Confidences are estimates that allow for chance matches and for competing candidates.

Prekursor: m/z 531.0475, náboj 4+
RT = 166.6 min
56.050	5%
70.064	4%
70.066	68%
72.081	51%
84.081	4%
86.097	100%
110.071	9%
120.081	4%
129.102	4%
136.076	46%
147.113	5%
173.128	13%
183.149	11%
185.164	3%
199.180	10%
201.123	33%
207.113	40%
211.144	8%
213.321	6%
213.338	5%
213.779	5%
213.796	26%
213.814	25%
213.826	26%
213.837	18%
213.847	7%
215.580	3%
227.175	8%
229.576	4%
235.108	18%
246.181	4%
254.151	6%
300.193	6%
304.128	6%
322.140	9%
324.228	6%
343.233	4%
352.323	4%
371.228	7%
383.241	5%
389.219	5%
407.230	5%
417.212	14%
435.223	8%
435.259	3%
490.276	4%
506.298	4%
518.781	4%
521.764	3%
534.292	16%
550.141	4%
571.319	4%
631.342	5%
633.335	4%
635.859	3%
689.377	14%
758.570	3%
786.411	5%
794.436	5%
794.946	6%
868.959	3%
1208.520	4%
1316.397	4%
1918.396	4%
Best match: YASLVPILLDHLTNSTHVK
Conf.: 99%
Other candidates: -
Modifications: none
Molecular formula: C97H157N25O28
Calculated monoisotopic mass: 2120.1630 Da
Intensity explained: 72%
Cleavages seen: 12 of 18
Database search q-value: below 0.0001
Organism: Cryptococcus neoformans
Precursor neutral mass: 2120.161 Da
Residues whose order the peaks leave open: Y1-A2, L8-D10, H11-L12, T13-N14, S15-T16
Marked peaks:
Imm-L/I 86.097
Imm-P 70.066
Imm-V 72.081
Imm-Y 136.076
a2 207.113
int. SL 201.123
b2 235.108
b5 534.292
b4-H2O 417.212
y12^2 689.377
int. SL-CO 173.128
int. PI-CO 183.149
int. IL-CO 199.180
b3 322.140
Imm-H 110.071
b4 435.223
int. PI 211.144
int. IL 227.175
int. ASLV 371.228
b3-H2O 304.128
int. PIL 324.228
int. SLV 300.193
y1 147.113
a4 407.230
y7 786.411
b6 631.342
y3 383.241
y2 246.181
y5 571.319
Imm-K-NH3 84.081
y9^2 518.781
a5 506.298
y1-H2O 129.102

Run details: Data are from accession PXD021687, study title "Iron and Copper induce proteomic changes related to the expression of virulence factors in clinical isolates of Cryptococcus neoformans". The sample derives from Cryptococcus neoformans VNI. Sample details: strain: clinical isolate 2807 (VNI); material: cytoplasmic protein extract of yeast cells; medium: minimal medium. The proteins were cleaved with trypsin. MS used: Q Exactive HF.